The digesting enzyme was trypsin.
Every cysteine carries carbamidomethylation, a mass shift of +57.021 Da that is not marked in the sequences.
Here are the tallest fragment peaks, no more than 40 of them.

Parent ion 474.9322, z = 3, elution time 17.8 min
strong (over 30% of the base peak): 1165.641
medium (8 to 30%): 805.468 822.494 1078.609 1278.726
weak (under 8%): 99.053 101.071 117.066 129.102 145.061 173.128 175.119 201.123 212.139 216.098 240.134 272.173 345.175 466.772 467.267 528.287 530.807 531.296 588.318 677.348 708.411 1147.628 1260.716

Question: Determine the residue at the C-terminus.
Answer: Arginine, R.

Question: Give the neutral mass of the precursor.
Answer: Evaluating 3 × (m/z − 1.00728) gives 1421.775 Da.

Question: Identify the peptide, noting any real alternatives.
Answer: GSLSQQPPSRIPR
Match confidence: 99%
Lower-ranked matches: nothing close

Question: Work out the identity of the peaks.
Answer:
101.071	immonium Q
117.066	a2
145.061	b2
173.128	int. SL-CO
175.119	y1
201.123	int. SL
216.098	int. SQ
240.134	b3-H2O
272.173	y2
345.175	b4
466.772	y8-H2O^2
467.267	y8-NH3^2
530.807	y9-H2O^2
531.296	y9-NH3^2
708.411	y6-NH3
805.468	y7-NH3
822.494	y7
1078.609	y9
1147.628	y10-H2O
1165.641	y10
1260.716	y11-H2O
1278.726	y11

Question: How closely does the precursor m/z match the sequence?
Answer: Computed m/z 474.9319, giving +0.6 ppm error.

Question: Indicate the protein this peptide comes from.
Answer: Phospholipid/glycerol acyltransferase domain-containing protein (SMACR_02749, A0A8S8ZI19), residues 211 to 223.